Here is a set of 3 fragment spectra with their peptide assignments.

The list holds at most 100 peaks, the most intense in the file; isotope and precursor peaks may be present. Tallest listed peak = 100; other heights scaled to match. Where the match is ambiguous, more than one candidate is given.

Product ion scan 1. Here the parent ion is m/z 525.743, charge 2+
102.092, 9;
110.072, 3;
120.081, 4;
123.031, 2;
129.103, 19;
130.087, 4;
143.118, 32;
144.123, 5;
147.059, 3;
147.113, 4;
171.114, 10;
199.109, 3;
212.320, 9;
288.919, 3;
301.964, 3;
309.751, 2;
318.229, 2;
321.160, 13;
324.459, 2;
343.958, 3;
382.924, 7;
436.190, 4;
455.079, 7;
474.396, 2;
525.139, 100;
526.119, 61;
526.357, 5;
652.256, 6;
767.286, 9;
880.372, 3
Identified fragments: y1 147.113; y2 321.160; y3 436.190; y5 652.256; y6 767.286; y7 880.372; b2 171.114; y1-H2O 129.103; y1-NH3 130.087; a2 143.118; a2+i 144.123
Best match: GLLDSEDC[+71.0371]K 0.90
Measured neutral mass: 1049.471 Da

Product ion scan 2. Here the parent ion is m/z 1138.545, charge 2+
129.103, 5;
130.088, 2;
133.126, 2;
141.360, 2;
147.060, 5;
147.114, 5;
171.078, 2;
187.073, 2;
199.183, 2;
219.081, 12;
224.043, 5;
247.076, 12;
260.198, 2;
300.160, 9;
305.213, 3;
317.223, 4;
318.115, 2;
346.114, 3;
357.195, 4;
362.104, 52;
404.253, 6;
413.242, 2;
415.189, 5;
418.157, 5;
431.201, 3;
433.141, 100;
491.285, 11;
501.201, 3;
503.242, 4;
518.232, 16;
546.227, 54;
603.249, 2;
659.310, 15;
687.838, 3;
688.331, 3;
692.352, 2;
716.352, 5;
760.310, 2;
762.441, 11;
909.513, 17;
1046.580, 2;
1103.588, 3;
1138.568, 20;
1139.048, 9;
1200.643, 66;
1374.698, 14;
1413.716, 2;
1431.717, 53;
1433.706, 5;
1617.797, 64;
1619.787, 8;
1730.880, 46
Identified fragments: y1 147.114; y2 260.198; y3 317.223; y4 404.253; y5 491.285; y8 762.441; y9 909.513; y10 1046.580; y11 1103.588; y12 1200.643; y13 1374.698; y14 1431.717; y15 1617.797; y16 1730.880; b2 247.076; b3 362.104; b4 433.141; b5 546.227; b6 659.310; y1-H2O 129.103; y1-NH3 130.088; y14-H2O 1413.716; a2 219.081; a5 518.232; internal DA 187.073; internal DAI 300.160; internal MDA 318.115; internal IWG 357.195; internal DAII 413.242; internal WGC[+71.0371] 418.157; internal MDAI 431.201
Best match: DMDAIIWGC[+71.0371]PGHFGTISSGLK 0.90
Measured neutral mass: 2275.075 Da

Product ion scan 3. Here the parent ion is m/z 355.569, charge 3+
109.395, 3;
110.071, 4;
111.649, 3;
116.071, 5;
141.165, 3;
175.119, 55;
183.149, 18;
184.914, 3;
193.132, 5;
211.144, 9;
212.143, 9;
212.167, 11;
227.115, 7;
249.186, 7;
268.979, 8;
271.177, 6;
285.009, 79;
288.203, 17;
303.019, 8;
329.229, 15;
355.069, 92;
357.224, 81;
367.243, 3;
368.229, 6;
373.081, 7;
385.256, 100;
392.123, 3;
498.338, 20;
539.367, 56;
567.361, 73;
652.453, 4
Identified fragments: y1 175.119; y2 288.203; y3 385.256; y3^2 193.132; y4 498.338; b3 357.224; b5 567.361; y2-NH3 271.177; y3-H2O 367.243; y3-NH3 368.229; b2-NH3 227.115; a3 329.229; a5 539.367; internal IP-CO 183.149; internal IP 211.144
Best match: RSIPLLPLR 0.99
PTMs: none | Explained intensity: 65% | Measured neutral mass: 1063.685 Da | Order not fixed by the main ion series: R1-I3, P4-L5

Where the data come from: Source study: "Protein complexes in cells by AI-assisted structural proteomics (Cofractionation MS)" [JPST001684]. Sample source (organism): Bacillus subtilis subsp. subtilis str. 168. Protease for the digest: trypsin. Spectra from Q Exactive.